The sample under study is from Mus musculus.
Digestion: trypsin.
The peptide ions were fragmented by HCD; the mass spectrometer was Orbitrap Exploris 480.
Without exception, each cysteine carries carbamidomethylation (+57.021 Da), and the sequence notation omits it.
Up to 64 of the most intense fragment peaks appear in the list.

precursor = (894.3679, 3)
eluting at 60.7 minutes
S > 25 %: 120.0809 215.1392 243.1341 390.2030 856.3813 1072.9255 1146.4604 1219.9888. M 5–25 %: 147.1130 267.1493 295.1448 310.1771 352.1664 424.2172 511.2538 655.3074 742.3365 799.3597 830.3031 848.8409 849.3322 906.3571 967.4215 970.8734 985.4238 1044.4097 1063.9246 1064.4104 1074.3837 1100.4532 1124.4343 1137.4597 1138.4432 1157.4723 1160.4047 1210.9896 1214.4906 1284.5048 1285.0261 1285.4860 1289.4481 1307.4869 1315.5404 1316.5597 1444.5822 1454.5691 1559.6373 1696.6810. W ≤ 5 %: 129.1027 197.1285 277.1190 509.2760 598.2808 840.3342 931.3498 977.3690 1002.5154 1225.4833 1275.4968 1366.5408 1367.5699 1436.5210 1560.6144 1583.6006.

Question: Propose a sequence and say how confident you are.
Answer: LEFFGFEDHDETGGDEGGSGSSNYK
Conf.: 99%

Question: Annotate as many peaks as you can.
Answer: 120.0809 is immonium F, 129.1027 is y_1-H2O, 147.1130 is y_1, 215.1392 is a_2, 243.1341 is b_2, 267.1493 is internal-FF-CO, 277.1190 is internal-EF, 295.1448 is internal-FF, 310.1771 is y_2, 352.1664 is internal-FFG, 390.2030 is b_3, 424.2172 is y_3, 511.2538 is y_4, 598.2808 is y_5, 655.3074 is y_6, 742.3365 is y_7, 799.3597 is y_8, 840.3342 is y_17-NH3²⁺, 848.8409 is b_15²⁺, 856.3813 is y_9, 906.3571 is y_18²⁺, 967.4215 is b_8-H2O, 970.8734 is y_19²⁺, 985.4238 is b_8, 1044.4097 is y_20²⁺, 1063.9246 is y_21-H2O²⁺, 1064.4104 is y_21-NH3²⁺, 1072.9255 is y_21²⁺, 1100.4532 is y_11, 1137.4597 is y_22-H2O²⁺, 1146.4604 is y_22²⁺, 1157.4723 is y_12, 1210.9896 is y_23-H2O²⁺, 1214.4906 is y_13, 1219.9888 is y_23²⁺, 1275.4968 is y_24-H2O²⁺, 1284.5048 is y_24²⁺, 1315.5404 is y_14, 1444.5822 is y_15, 1696.6810 is b_15

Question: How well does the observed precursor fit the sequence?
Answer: The calculated m/z comes out at 894.3685, for an error of -0.7 ppm.

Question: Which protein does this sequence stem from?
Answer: Wings apart-like protein homolog (Wapl, Q65Z40), residues 434 to 458.

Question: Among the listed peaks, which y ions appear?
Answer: y1, y2, y3, y4, y5, y6, y7, y8, y9, y11, y12, y13, y14, y15, y18, y19, y20, y21, y22, y23 and y24.